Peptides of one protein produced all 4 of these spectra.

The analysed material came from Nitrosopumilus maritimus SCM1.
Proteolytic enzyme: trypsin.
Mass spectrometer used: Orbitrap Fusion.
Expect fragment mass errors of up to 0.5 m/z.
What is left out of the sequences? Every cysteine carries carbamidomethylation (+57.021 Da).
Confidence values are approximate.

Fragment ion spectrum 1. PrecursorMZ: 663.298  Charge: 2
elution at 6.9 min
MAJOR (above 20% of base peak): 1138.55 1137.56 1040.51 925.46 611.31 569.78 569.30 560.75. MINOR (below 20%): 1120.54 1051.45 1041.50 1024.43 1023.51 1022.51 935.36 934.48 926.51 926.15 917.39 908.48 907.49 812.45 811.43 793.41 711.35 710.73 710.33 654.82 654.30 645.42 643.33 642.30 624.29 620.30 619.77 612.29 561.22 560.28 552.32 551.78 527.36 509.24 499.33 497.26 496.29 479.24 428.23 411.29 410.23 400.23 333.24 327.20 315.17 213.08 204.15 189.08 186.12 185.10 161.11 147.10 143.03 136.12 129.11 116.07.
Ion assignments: 147.10 [y1] | 204.15 [y2] | 333.24 [y3] | 496.29 [y4] | 611.31 [y5] | 710.33 [y6] | 811.43 [y7] | 925.46 [y8] | 1040.51 [y9] | 1137.56 [y10] | 569.30 [y10^2] | 619.77 [y11^2] | 189.08 [b2] | 129.11 [y1-H2O] | 315.17 [y3-H2O] | 479.24 [y4-NH3] | 793.41 [y7-H2O] | 907.49 [y8-H2O] | 908.48 [y8-NH3] | 1022.51 [y9-H2O] | 1023.51 [y9-NH3] | 1120.54 [y10-NH3] | 560.28 [y10-H2O^2] | 161.11 [a2] | 654.30 [precursor-H2O^2] | 136.12 [Y immonium] | 612.29 [y5+i] | 1024.43 [y9-NH3+i] | 1041.50 [y9+i] | 1138.55 [y10+i]
Putative peptide: STPDNTVDYEGK (almost certain)

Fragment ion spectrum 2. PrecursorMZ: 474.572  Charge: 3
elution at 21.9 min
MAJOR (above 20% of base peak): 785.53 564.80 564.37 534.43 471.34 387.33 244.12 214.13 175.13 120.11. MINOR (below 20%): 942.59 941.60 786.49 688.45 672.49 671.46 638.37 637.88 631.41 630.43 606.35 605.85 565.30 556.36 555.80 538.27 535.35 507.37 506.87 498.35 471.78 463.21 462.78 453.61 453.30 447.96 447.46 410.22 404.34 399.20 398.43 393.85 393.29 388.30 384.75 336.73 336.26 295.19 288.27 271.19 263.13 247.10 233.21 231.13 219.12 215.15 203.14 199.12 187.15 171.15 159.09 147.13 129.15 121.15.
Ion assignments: 175.13 [y1] | 288.27 [y2] | 387.33 [y3] | 534.43 [y4] | 671.46 [y5] | 336.26 [y5^2] | 785.53 [y6] | 393.29 [y6^2] | 941.60 [y8] | 471.34 [y8^2] | 506.87 [y9^2] | 564.37 [y10^2] | 637.88 [y11^2] | 295.19 [b2] | 410.22 [b3] | 538.27 [b5] | 271.19 [y2-NH3] | 463.21 [b4-H2O] | 120.11 [F immonium] | 388.30 [y3+i] | 535.35 [y4+i] | 672.49 [y5+i] | 786.49 [y6+i] | 942.59 [y8+i]
Putative peptide: FM[Oxidation]DAGVNHFVIR (almost certain)

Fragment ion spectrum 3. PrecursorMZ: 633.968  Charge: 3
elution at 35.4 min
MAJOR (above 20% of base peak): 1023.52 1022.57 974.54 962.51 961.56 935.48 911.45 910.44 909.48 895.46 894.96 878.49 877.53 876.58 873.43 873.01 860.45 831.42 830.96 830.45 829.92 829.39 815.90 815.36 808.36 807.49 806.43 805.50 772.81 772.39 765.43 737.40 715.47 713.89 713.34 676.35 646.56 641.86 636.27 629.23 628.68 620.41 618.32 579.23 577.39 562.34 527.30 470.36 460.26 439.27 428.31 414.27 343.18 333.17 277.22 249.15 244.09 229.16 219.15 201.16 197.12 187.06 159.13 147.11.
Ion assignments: 147.11 [y1] | 333.17 [y3] | 577.39 [y5] | 737.40 [y6] | 808.36 [y7] | 909.48 [y8] | 1022.57 [y9] | 765.43 [b7] | 878.49 [b8] | 877.53 [b16^2] | 244.09 [y2-H2O] | 428.31 [y4-H2O] | 910.44 [y8+i]
Putative peptide: AGYTEDQILTACMLADK (almost certain)

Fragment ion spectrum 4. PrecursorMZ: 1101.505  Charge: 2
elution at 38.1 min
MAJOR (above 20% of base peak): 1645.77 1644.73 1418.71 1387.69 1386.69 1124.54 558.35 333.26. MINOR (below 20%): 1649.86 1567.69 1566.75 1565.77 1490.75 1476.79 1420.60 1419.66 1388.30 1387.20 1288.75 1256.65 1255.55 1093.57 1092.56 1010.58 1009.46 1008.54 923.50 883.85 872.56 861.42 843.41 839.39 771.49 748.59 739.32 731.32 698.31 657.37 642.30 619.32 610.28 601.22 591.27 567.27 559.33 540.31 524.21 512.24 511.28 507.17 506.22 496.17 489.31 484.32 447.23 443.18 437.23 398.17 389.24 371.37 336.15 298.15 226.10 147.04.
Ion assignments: 147.04 [y1] | 333.26 [y2] | 558.35 [y4] | 657.37 [y5] | 771.49 [y6] | 872.56 [y7] | 1009.46 [y8] | 1124.54 [y9] | 1255.55 [y10] | 1418.71 [y11] | 1565.77 [y12] | 437.23 [b4] | 524.21 [b5] | 1644.73 [b14] | 540.31 [y4-H2O] | 506.22 [b5-H2O] | 619.32 [b6-H2O] | 496.17 [a5] | 1092.56 [precursor-H2O^2] | 559.33 [y4+i] | 1010.58 [y8+i] | 1256.65 [y10+i] | 1419.66 [y11+i] | 1566.75 [y12+i] | 1645.77 [b14+i]
Putative peptide: TGYDSIFYMDHTNVPQWK (almost certain)

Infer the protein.
Luciferase family protein (Nmar_1109, A9A4M7).

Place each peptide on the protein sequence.
AGYTEDQILTACMLADK (21-37), TGYDSIFYMDHTNVPQWK (38-55), STPDNTVDYEGK (147-158), FMDAGVNHFVIR (330-341).

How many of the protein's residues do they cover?
They account for 59 of the protein's 368 residues (16%).